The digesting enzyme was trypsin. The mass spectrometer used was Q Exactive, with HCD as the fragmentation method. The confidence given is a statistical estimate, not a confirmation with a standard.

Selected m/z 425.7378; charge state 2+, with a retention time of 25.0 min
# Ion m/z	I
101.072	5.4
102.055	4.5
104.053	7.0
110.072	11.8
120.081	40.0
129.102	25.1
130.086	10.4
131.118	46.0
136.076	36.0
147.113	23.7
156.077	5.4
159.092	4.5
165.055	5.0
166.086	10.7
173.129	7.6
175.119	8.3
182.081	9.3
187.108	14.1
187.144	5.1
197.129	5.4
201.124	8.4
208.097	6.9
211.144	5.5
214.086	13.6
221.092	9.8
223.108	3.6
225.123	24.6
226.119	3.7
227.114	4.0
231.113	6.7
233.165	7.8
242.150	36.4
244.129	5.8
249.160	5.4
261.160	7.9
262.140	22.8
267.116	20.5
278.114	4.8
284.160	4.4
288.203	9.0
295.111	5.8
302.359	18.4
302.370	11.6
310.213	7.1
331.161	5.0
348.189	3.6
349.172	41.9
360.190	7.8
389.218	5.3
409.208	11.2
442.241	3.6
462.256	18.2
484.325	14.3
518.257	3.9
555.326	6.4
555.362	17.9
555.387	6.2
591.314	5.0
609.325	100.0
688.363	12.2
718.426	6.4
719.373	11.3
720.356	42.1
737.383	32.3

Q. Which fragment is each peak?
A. y1 +K at 147.113; y2 +D at 262.140; y3 +S at 349.172; y4 +L at 462.256; y5 +F at 609.325; y6 +Q at 737.383; b2 +IQ at 242.150; b3 +F at 389.218; y1-H2O at 129.102; y1-NH3 at 130.086; y2-H2O at 244.129; y3-H2O at 331.161; y5-H2O at 591.314; y6-H2O at 719.373; y6-NH3 at 720.356; y6-H2O++ at 360.190; b2-NH3 at 225.123; LS-CO internal at 173.129; LS internal at 201.124; FL-CO internal at 233.165; FL internal at 261.160; FLS internal at 348.189; immonium Q at 101.072; immonium F at 120.081

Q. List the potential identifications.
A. IQFLSDK, 99%

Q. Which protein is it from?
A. LigA, interaptin (O6C86_09885, A0AAP3MDJ2), residues 1341 to 1347; it is shared, with other genes numbering 3.